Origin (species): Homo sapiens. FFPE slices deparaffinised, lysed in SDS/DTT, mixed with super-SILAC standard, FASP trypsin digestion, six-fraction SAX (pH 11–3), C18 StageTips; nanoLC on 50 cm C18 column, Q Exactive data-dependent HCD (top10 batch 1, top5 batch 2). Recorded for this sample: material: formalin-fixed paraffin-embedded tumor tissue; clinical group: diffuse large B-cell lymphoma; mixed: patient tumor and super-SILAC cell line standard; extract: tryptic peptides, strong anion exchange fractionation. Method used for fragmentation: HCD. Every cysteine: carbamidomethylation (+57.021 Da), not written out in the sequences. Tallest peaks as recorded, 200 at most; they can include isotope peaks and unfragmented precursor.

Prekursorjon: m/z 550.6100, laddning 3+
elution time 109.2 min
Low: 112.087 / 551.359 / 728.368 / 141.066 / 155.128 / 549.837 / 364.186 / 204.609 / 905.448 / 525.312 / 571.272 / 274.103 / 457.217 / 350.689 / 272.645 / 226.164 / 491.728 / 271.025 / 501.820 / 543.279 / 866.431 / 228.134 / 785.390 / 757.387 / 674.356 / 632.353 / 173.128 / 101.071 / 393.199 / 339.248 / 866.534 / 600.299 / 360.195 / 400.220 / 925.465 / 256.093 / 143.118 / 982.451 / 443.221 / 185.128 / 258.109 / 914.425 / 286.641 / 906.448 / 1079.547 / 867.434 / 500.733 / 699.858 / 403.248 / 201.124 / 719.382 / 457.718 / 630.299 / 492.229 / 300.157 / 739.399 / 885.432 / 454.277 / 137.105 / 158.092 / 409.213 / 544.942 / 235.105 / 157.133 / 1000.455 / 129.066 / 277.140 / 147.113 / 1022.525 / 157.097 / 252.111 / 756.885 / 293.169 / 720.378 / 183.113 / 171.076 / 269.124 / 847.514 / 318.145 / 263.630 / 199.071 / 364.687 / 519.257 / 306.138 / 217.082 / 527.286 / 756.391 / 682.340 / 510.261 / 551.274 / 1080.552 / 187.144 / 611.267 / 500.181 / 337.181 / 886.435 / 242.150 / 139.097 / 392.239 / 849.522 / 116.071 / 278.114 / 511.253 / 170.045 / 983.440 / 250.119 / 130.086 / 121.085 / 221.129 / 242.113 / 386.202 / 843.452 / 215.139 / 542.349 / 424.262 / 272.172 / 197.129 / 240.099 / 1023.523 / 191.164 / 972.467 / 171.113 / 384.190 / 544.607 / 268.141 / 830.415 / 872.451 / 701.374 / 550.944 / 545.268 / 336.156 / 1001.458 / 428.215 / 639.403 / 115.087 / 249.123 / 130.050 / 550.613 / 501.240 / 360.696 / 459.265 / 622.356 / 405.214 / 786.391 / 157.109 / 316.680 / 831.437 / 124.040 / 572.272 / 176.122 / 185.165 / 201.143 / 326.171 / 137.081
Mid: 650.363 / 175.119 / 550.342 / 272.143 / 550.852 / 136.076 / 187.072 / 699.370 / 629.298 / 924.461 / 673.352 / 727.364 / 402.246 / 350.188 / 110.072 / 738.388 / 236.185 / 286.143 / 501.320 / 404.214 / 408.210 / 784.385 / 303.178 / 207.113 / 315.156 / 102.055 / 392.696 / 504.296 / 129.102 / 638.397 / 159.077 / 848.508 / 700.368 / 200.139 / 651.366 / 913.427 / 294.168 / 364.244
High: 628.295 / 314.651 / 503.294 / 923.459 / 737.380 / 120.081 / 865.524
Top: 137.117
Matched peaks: [(628.30, "b5"), (314.65, "b5²⁺"), (503.29, "y4"), (923.46, "y8"), (120.08, "F immonium"), (650.36, "y5"), (175.12, "y1"), (136.08, "Y immonium"), (187.07, "internal GE"), (699.37, "a6"), (629.30, "b5 isotope"), (924.46, "y8 isotope"), (727.36, "b6"), (402.25, "y3"), (110.07, "H immonium"), (286.14, "b4²⁺"), (408.21, "b3"), (784.39, "b7"), (303.18, "y2"), (315.16, "b5²⁺ isotope"), (102.06, "E immonium"), (392.70, "b7²⁺"), (504.30, "y4 isotope"), (129.10, "internal GV-CO"), (159.08, "internal GE-CO"), (700.37, "a6 isotope"), (200.14, "internal VQ-CO"), (651.37, "y5 isotope"), (913.43, "b8"), (294.17, "b2"), (112.09, "R-NH3 immonium"), (728.37, "b6 isotope"), (364.19, "b6²⁺"), (204.61, "b3²⁺"), (905.45, "y8-H2O"), (571.27, "b4"), (274.10, "internal GES"), (457.22, "b8²⁺"), (491.73, "b9-H2O²⁺"), (543.28, "a4"), (866.43, "y7"), (228.13, "internal VQ"), (785.39, "b7 isotope"), (632.35, "y5-H2O"), (173.13, "internal TV-CO"), (101.07, "Q immonium"), (393.20, "b7²⁺ isotope"), (600.30, "a5"), (360.20, "y6-H2O²⁺"), (925.47, "y8 2nd isotope"), (256.09, "internal GES-H2O"), (982.45, "b9-H2O"), (914.43, "b8 isotope"), (906.45, "y8-H2O isotope"), (1079.55, "y10"), (867.43, "y7 isotope"), (500.73, "b9²⁺"), (403.25, "y3 isotope"), (201.12, "internal TV"), (719.38, "y6-H2O"), (457.72, "b8²⁺ isotope"), (630.30, "b5 2nd isotope"), (492.23, "b9-H2O²⁺ isotope"), (885.43, "a8"), (158.09, "y1-NH3"), (409.21, "b3 isotope"), (544.94, "p-H2O³⁺ isotope"), (1000.46, "b9"), (277.14, "b2-NH3"), (1022.53, "y9"), (157.10, "internal GV"), (252.11, "internal HN"), (183.11, "internal TV-H2O"), (318.15, "internal SFT-H2O"), (199.07, "internal ES-H2O"), (364.69, "b6²⁺ isotope"), (306.14, "b5-NH3²⁺"), (217.08, "internal ES"), (756.39, "a7"), (551.27, "p³⁺ 2nd isotope"), (1080.55, "y10 isotope"), (611.27, "b5-NH3"), (886.44, "a8 isotope"), (278.11, "internal NY"), (983.44, "b9-NH3"), (250.12, "internal NY-CO"), (121.09, "F immonium isotope"), (221.13, "internal FT-CO"), (1023.52, "y9 isotope"), (972.47, "a9"), (544.61, "p-H2O³⁺"), (701.37, "a6 2nd isotope"), (550.94, "p³⁺ isotope"), (336.16, "internal SFT"), (1001.46, "b9 isotope"), (249.12, "internal FT"), (550.61, "p³⁺"), (360.70, "y6-H2O²⁺ isotope"), (786.39, "b7 2nd isotope"), (157.11, "y1-H2O"), (316.68, "y5-H2O²⁺"), (572.27, "b4 isotope"), (176.12, "y1 isotope"), (201.14, "internal VQ-CO isotope"), (137.08, "Y immonium isotope")]
Suggested sequence: RHNYGVGESFTVQR
Certainty: 99%
Modifications: none | Molecular formula: C71H108N24O22 | Theoretical neutral mass: 1648.8070 Da | Backbone bonds with an ion: 12 of 13 | Neutral mass: 1648.808 Da